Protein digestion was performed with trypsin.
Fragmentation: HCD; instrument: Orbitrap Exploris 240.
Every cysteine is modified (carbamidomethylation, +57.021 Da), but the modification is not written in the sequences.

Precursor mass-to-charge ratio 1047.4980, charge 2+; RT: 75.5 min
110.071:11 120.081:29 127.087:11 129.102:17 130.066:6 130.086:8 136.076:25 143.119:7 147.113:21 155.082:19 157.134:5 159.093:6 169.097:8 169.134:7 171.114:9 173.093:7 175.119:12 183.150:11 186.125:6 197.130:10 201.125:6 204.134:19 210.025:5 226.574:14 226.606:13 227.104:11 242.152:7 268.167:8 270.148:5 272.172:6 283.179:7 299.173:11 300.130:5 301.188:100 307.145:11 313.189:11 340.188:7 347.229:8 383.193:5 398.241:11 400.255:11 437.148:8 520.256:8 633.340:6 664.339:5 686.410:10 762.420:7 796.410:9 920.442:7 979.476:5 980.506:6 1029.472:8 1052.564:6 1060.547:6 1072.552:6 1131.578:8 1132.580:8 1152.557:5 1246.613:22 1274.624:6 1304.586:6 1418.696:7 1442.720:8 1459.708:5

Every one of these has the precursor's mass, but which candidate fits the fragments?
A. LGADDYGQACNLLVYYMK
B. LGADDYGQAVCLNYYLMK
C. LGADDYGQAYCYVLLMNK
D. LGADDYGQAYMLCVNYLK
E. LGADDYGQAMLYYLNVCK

E, peptide LGADDYGQAMLYYLNVCK.

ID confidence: very strong
Ion assignments: y1-H2O (129.102); y1-NH3 (130.086); immonium Y (136.076); a2 (143.119); y1 (147.113); b2 (171.114); b3 (242.152); y2 (307.145); y4 (520.256); y5 (633.340); y6 (796.410); y8 (1072.552); y10 (1274.624); y12 (1459.708)